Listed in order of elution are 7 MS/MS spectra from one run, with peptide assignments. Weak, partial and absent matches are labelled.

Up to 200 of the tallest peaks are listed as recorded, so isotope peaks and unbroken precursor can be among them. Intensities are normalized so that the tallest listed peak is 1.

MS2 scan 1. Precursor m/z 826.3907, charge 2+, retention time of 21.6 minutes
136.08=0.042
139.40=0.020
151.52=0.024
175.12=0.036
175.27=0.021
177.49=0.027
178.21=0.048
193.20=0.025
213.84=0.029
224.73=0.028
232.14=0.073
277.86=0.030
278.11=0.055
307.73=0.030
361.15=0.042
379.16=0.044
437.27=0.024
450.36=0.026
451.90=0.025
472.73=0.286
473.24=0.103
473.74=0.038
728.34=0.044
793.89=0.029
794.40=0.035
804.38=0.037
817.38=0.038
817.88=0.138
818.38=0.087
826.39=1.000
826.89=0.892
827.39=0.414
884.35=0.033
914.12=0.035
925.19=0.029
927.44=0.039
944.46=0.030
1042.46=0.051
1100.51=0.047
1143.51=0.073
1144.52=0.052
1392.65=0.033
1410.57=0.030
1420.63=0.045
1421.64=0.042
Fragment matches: 175.12 is y1, 232.14 is y2, 944.46 is y8, 472.73 is y8(2+), 278.11 is b2, 379.16 is b3, 728.34 is y6-17, 927.44 is y8-17, 1042.46 is y9-17, 1143.51 is y10-17, 361.15 is b3-18, 817.38 is precursor-18(2+), 817.88 is precursor-17(2+), 826.39 is precursor(2+), 136.08 is immonium Y, 473.24 is y8(2+)+i, 473.74 is y8(2+)+2i, 818.38 is precursor-17(2+)+i, 826.89 is precursor(2+)+i, 827.39 is precursor(2+)+2i, 1144.52 is y10-17+i
Leading candidate: YNTITDAQNRNEGR
Estimated probability: 0.90
Formula: C66H106N24O26; Precursor error: -2.5 ppm; Explained intensity: 83%; Protein: Uncharacterized protein (Fjoh_0601, A5FMD1); Observed mass: 1650.767 Da

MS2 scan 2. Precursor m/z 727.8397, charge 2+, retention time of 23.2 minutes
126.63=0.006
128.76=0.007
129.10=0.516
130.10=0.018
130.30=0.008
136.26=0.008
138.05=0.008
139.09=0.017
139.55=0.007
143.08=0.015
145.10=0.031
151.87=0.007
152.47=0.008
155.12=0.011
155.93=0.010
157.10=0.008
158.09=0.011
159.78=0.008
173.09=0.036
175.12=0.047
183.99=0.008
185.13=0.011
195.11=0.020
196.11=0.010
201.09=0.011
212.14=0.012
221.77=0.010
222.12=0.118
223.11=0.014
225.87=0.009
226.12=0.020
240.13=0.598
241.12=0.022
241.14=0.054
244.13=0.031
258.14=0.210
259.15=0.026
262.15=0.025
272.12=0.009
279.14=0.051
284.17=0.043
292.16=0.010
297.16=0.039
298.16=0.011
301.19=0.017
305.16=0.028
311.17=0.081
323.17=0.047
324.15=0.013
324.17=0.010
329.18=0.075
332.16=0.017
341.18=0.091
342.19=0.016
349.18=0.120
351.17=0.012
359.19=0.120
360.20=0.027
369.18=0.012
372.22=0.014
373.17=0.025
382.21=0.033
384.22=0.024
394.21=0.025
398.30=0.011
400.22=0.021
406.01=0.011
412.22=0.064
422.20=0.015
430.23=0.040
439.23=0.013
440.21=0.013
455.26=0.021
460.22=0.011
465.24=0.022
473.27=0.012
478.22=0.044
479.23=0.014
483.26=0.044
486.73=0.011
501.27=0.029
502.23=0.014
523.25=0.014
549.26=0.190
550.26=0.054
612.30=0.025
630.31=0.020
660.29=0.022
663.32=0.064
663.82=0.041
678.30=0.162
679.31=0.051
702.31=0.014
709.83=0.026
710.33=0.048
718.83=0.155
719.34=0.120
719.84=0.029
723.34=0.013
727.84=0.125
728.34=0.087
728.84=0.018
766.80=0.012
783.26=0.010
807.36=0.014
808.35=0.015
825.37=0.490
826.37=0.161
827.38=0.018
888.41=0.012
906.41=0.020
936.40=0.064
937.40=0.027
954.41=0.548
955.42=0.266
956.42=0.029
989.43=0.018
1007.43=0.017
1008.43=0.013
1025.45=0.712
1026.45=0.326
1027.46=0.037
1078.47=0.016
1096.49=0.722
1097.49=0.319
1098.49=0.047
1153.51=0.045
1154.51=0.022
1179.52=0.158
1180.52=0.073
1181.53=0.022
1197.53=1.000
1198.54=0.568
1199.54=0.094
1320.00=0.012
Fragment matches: 175.12 is y1, 262.15 is y2, 349.18 is y3, 478.22 is y4, 549.26 is y5, 678.30 is y6, 825.37 is y7, 954.41 is y8, 1025.45 is y9, 1096.49 is y10, 1197.53 is y11, 663.32 is y12(2+), 258.14 is b2, 359.19 is b3, 430.23 is b4, 501.27 is b5, 630.31 is b6, 906.41 is b8, 158.09 is y1-17, 332.16 is y3-17, 460.22 is y4-18, 660.29 is y6-18, 807.36 is y7-18, 808.35 is y7-17, 936.40 is y8-18, 1007.43 is y9-18, 1078.47 is y10-18, 1179.52 is y11-18, 240.13 is b2-18, 241.12 is b2-17, 341.18 is b3-18, 412.22 is b4-18, 483.26 is b5-18, 612.30 is b6-18, 888.41 is b8-18, 473.27 is a5, 718.83 is precursor-18(2+), 727.84 is precursor(2+), 143.08 is int. AA, 145.10 is int. TA-28, 173.09 is int. TA, 201.09 is int. AE, 226.12 is int. TAA-18, 244.13 is int. TAA, 272.12 is int. AAE, 301.19 is int. KTA, 372.22 is int. KTAA, 373.17 is int. TAAE, 241.14 is b2-18+i, 259.15 is b2+i, 342.19 is b3-18+i, 360.20 is b3+i, 479.23 is y4+i, 550.26 is y5+i, 663.82 is y12(2+)+i, 679.31 is y6+i, 719.34 is precursor-18(2+)+i, 719.84 is precursor-18(2+)+2i, 728.34 is precursor(2+)+i, 728.84 is precursor(2+)+2i, 826.37 is y7+i, 827.38 is y7+2i, 937.40 is y8-18+i, 955.42 is y8+i, 956.42 is y8+2i, 1008.43 is y9-18+i, 1026.45 is y9+i, 1027.46 is y9+2i, 1097.49 is y10+i, 1098.49 is y10+2i, 1180.52 is y11-18+i, 1181.53 is y11-18+2i, 1198.54 is y11+i, 1199.54 is y11+2i
Leading candidate: EKTAAEFEAESSR
Estimated probability: 0.99
Formula: C60H95N17O25; Precursor error: -2.5 ppm; Explained intensity: 83%; Protein: Band 7 protein (Fjoh_1007, A5FL74); Observed mass: 1453.665 Da

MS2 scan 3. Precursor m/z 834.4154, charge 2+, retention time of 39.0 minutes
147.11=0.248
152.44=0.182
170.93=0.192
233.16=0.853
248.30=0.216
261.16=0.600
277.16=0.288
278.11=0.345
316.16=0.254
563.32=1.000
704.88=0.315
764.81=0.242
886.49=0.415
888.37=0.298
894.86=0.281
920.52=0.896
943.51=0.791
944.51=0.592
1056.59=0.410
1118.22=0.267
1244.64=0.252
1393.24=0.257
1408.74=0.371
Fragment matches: 147.11 is y1, 886.49 is y8, 943.51 is y9, 1056.59 is y10, 278.11 is b2, 944.51 is y9+i
Leading candidate: YNGNYLGPVDSEIVK
Estimated probability: 0.90
Formula: C75H114N18O25; Precursor error: -2.4 ppm; Explained intensity: 29%; Protein: Knr4/Smi1-like domain-containing protein (Fjoh_4156, A5FCA8); Observed mass: 1666.816 Da

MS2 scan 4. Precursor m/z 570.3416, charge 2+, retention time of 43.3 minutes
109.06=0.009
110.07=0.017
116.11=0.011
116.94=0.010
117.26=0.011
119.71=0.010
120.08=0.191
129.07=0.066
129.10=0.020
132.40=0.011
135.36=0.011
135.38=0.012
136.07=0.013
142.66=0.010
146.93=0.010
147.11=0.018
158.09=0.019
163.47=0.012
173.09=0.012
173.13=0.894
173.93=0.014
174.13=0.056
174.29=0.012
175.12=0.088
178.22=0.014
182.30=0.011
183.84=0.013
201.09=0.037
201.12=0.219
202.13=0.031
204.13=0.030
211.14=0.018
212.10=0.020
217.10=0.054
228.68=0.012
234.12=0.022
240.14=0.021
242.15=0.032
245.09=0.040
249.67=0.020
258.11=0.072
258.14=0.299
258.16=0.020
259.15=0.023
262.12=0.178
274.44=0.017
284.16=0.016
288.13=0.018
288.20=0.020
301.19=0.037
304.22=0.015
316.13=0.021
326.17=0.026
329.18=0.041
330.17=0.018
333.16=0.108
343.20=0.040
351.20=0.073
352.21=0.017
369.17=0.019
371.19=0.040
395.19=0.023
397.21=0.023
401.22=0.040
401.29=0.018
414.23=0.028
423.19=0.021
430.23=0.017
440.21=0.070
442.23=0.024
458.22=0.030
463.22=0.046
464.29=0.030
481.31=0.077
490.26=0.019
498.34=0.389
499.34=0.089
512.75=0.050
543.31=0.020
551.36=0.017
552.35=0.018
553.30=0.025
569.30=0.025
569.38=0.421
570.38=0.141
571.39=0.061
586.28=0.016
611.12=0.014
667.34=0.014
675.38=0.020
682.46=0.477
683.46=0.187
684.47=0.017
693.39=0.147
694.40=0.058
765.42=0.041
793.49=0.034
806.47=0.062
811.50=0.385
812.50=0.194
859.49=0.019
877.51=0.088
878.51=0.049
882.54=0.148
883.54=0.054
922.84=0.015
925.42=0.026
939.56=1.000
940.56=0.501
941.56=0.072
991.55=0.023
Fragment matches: 175.12 is y1, 288.20 is y2, 401.29 is y3, 498.34 is y4, 682.46 is y6, 811.50 is y7, 882.54 is y8, 939.56 is y9, 201.12 is b2, 258.14 is b3, 329.18 is b4, 458.22 is b5, 158.09 is y1-17, 481.31 is y4-17, 552.35 is y5-17, 793.49 is y7-18, 240.14 is b3-18, 440.21 is b5-18, 553.30 is b6-18, 173.13 is a2, 301.19 is a4, 430.23 is a5, 129.07 is int. GA, 173.09 is int. AE-28, 201.09 is int. AE, 211.14 is int. PL, 242.15 is int. LGA, 258.11 is int. GAE, 371.19 is int. LGAE, 174.13 is a2+i, 202.13 is b2+i, 259.15 is b3+i, 499.34 is y4+i, 683.46 is y6+i, 684.47 is y6+2i, 812.50 is y7+i, 883.54 is y8+i, 940.56 is y9+i, 941.56 is y9+2i
Leading candidate: SLGAELAPLIR
Estimated probability: 0.99
Formula: C51H90N14O15; Precursor error: -2.1 ppm; Explained intensity: 68%; Protein: Short-chain dehydrogenase/reductase SDR (Fjoh_3742, A5FDG5); Observed mass: 1138.669 Da
Likely interfering peptide: FNALGTALFGK, charge 2, m/z 569.81; its peaks: 147.11 is y1, 204.13 is y2, 262.12 is b2, 333.16 is b3, 351.20 is y3, 464.29 is y4, 693.39 is y7, 806.47 is y8, 877.51 is y9, 991.55 is y10

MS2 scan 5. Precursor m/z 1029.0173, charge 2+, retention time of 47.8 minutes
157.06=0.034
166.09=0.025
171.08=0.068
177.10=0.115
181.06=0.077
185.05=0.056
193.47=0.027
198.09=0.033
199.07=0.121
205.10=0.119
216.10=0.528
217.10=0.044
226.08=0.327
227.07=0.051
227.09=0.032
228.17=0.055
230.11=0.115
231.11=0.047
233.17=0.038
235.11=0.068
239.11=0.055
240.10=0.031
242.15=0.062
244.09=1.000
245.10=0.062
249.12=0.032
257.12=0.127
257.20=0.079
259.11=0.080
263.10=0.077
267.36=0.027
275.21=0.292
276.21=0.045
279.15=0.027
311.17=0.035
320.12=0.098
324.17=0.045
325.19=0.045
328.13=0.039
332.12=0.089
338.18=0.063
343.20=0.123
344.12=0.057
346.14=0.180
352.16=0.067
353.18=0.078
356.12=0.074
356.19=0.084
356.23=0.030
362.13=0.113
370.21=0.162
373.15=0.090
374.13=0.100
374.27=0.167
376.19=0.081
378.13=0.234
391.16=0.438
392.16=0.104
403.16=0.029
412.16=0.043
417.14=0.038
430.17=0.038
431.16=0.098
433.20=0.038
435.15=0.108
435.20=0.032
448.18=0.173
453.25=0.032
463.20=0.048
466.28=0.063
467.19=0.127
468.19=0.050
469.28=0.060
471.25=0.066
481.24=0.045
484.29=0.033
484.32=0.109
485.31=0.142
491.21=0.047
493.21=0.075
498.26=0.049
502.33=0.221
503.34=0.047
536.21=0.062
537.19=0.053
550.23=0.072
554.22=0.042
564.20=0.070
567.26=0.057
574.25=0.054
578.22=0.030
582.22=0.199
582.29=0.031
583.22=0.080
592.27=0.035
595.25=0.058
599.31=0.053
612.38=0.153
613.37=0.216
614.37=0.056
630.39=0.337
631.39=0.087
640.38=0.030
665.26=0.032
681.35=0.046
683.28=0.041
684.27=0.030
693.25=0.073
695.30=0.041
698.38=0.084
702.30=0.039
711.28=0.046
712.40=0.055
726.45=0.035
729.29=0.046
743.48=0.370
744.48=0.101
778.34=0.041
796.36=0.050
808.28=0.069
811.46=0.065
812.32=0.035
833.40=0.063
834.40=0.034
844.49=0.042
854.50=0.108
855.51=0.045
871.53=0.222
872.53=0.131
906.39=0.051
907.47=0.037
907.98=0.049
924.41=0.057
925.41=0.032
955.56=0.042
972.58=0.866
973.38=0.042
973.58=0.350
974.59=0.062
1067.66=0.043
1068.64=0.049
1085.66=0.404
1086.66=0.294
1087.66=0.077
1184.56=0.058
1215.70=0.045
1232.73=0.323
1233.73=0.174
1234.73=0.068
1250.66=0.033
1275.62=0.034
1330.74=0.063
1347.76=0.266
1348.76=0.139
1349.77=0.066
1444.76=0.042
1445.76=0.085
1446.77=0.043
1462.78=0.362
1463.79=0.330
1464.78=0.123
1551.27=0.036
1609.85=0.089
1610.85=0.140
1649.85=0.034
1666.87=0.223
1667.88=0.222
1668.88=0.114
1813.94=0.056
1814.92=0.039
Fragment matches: 275.21 is y2, 374.27 is y3, 502.33 is y4, 630.39 is y5, 743.48 is y6, 871.53 is y7, 972.58 is y8, 1085.66 is y9, 1232.73 is y10, 1347.76 is y11, 1462.78 is y12, 1609.85 is y13, 1666.87 is y14, 1813.94 is y15, 907.47 is y15(2+), 244.09 is b2, 391.16 is b3, 448.18 is b4, 595.25 is b5, 257.20 is y2-18, 484.32 is y4-18, 485.31 is y4-17, 613.37 is y5-17, 726.45 is y6-17, 854.50 is y7-17, 955.56 is y8-17, 1067.66 is y9-18, 1068.64 is y9-17, 1215.70 is y10-17, 1330.74 is y11-17, 1444.76 is y12-18, 1445.76 is y12-17, 1649.85 is y14-17, 226.08 is b2-18, 227.07 is b2-17, 373.15 is b3-18, 374.13 is b3-17, 430.17 is b4-18, 431.16 is b4-17, 578.22 is b5-17, 693.25 is b6-17, 808.28 is b7-17, 216.10 is a2, 567.26 is a5, 177.10 is int. FG-28, 205.10 is int. FG, 228.17 is int. VK, 230.11 is int. TQ, 235.11 is int. FD-28, 242.15 is int. QI, 257.12 is int. QQ, 263.10 is int. FD, 320.12 is int. GFD, 325.19 is int. LTQ-18, 343.20 is int. LTQ, 352.16 is int. FGF, 356.19 is int. QQV, 356.23 is int. QVK, 370.21 is int. QIQ, 376.19 is int. DFL, 378.13 is int. FDD, 435.15 is int. GFDD, 467.19 is int. FGFD, 469.28 is int. IQQV, 471.25 is int. TQIQ, 484.29 is int. QQVK, 491.21 is int. DDFL, 498.26 is int. QIQQ, 217.10 is a2+i, 227.09 is b2-18+i, 245.10 is b2+i, 276.21 is y2+i, 392.16 is b3+i, 468.19 is int. FGFD+i, 503.34 is y4+i, 614.37 is y5-17+i, 631.39 is y5+i, 744.48 is y6+i, 855.51 is y7-17+i, 872.53 is y7+i, 907.98 is y15(2+)+i, 973.58 is y8+i, 974.59 is y8+2i, 1086.66 is y9+i, 1087.66 is y9+2i, 1233.73 is y10+i, 1234.73 is y10+2i, 1348.76 is y11+i, 1349.77 is y11+2i, 1446.77 is y12-17+i, 1463.79 is y12+i, 1464.78 is y12+2i, 1610.85 is y13+i, 1667.88 is y14+i, 1668.88 is y14+2i
Leading candidate: NEFGFDDFLTQIQQVKK
Estimated probability: 0.99
Formula: C94H141N23O29; Precursor error: -3.2 ppm; Explained intensity: 77%; Protein: Signal recognition particle protein (ffh, A5FNE4); Observed mass: 2056.020 Da

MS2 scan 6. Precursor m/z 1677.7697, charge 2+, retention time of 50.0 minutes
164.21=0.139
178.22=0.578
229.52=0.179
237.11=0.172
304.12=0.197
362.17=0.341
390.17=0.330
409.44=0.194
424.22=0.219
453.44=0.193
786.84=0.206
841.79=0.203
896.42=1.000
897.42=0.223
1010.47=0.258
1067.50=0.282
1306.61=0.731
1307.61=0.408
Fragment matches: 424.22 is y4, 896.42 is y8, 1010.47 is y9, 1067.50 is y10, 1306.61 is y13, 897.42 is y8+i, 1307.61 is y13+i
Leading candidate: LNYVNQNYKDYSQFVGDPAAGNPNNFYGGK
Estimated probability: 0.60
Observed mass: 3353.525 Da

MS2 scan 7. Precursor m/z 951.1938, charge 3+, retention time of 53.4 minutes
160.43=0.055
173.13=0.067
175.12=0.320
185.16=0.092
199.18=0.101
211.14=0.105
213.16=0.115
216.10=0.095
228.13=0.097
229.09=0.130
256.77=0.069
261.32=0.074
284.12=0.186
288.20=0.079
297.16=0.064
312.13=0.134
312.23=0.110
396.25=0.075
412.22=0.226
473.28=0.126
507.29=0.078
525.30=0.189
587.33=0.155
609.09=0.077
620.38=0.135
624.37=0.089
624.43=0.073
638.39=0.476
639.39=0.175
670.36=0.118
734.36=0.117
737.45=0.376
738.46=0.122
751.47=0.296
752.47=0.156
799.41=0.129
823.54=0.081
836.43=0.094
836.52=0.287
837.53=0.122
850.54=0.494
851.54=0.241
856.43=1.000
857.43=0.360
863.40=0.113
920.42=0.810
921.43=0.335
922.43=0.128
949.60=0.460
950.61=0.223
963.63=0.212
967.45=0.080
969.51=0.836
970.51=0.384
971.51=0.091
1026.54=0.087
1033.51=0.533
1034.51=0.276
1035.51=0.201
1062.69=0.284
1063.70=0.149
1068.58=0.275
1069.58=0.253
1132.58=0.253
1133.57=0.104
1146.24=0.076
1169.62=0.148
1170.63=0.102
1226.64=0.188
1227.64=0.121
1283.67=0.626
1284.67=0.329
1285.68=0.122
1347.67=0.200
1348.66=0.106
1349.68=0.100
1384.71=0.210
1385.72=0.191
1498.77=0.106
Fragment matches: 175.12 is y1, 288.20 is y2, 473.28 is y4, 587.33 is y5, 734.36 is y6, 863.40 is y7, 920.42 is y8, 1033.51 is y9, 1132.58 is y10, 1347.67 is y13, 211.14 is b2, 525.30 is b5, 638.39 is b6, 751.47 is b7, 850.54 is b8, 1062.69 is b10, 670.36 is y6-64, 799.41 is y7-64, 856.43 is y8-64, 969.51 is y9-64, 1068.58 is y10-64, 1169.62 is y11-64, 1226.64 is y12-64, 1283.67 is y13-64, 1384.71 is y14-64, 1498.77 is y15-64, 507.29 is b5-18, 620.38 is b6-18, 185.16 is int. LV-28, 213.16 is int. LV, 216.10 is int. NT, 228.13 is int. LN, 229.09 is int. NN, 284.12 is int. PAD, 312.23 is int. LVV, 412.22 is int. PADK, 639.39 is b6+i, 752.47 is b7+i, 851.54 is b8+i, 857.43 is y8-64+i, 921.43 is y8+i, 922.43 is y8+2i, 970.51 is y9-64+i, 971.51 is y9-64+2i, 1034.51 is y9+i, 1035.51 is y9+2i, 1063.70 is b10+i, 1069.58 is y10-64+i, 1170.63 is y11-64+i, 1227.64 is y12-64+i, 1284.67 is y13-64+i, 1285.68 is y13-64+2i, 1348.66 is y13+i, 1385.72 is y14-64+i
Leading candidate: IPADKILVVLLNNTGGTVLGEM(+15.99)NNAIR
Estimated probability: 0.98
Formula: C124H215N35O39S; Precursor error: -1.5 ppm; Explained intensity: 80%; Protein: Beta-lactamase peptidase family S12 (Fjoh_0500, A5FMN5); Observed mass: 2850.560 Da

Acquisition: The sample is from Flavobacterium johnsoniae UW101. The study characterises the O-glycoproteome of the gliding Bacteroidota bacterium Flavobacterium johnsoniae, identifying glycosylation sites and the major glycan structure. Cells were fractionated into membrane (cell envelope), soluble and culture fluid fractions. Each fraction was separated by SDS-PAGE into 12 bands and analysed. Sample conditions: strain: UW101; extract: SDS-PAGE gel bands, trypsin digest. Digestion: trypsin. Acquisition was done on Orbitrap Fusion Lumos.